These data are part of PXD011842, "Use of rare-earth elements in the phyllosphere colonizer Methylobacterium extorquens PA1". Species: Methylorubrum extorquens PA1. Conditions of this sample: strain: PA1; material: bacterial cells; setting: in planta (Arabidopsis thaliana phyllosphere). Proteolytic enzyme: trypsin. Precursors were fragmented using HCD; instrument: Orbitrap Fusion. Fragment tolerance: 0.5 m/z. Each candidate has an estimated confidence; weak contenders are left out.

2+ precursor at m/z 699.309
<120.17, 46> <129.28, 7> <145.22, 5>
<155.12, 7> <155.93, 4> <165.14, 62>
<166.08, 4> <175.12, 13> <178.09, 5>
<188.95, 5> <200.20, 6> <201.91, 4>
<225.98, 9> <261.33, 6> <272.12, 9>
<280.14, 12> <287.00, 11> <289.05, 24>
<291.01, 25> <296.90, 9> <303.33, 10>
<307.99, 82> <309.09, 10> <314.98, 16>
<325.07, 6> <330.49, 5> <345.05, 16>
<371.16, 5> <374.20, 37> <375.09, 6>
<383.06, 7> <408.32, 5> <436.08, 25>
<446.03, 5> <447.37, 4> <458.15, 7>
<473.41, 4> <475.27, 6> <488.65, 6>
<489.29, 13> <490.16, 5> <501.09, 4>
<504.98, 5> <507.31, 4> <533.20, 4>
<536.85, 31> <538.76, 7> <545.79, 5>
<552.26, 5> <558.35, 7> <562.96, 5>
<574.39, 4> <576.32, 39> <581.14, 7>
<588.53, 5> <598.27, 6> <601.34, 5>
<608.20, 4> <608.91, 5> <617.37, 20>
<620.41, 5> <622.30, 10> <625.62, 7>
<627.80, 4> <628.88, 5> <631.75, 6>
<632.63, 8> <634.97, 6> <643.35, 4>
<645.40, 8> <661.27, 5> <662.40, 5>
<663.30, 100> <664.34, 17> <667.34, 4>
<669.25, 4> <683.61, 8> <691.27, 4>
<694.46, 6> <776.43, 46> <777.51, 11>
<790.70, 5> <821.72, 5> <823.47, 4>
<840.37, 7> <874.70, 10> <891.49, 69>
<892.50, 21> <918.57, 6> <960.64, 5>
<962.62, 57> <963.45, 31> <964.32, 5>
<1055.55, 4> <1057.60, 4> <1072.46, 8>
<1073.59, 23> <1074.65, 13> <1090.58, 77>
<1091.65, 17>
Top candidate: FC(+57.02)QADLSSDAGAR
Confidence in the match: 99%
Close rivals: none close
Molecular formula: C56H88N18O22S
Fragment annotation: 175.12 y1; 280.14 a2; 303.33 y3; 307.99 b2; 374.20 y4; 375.09 y4+i; 436.08 b3; 489.29 y5; 507.31 b4; 558.35 y6-H2O; 576.32 y6; 622.30 b5; 645.40 y7-H2O; 663.30 y7; 664.34 y7+i; 776.43 y8; 777.51 y8+i; 891.49 y9; 892.50 y9+i; 962.62 y10; 963.45 y10+i; 1072.46 y11-H2O; 1073.59 y11-NH3; 1074.65 y11-NH3+i; 1090.58 y11; 1091.65 y11+i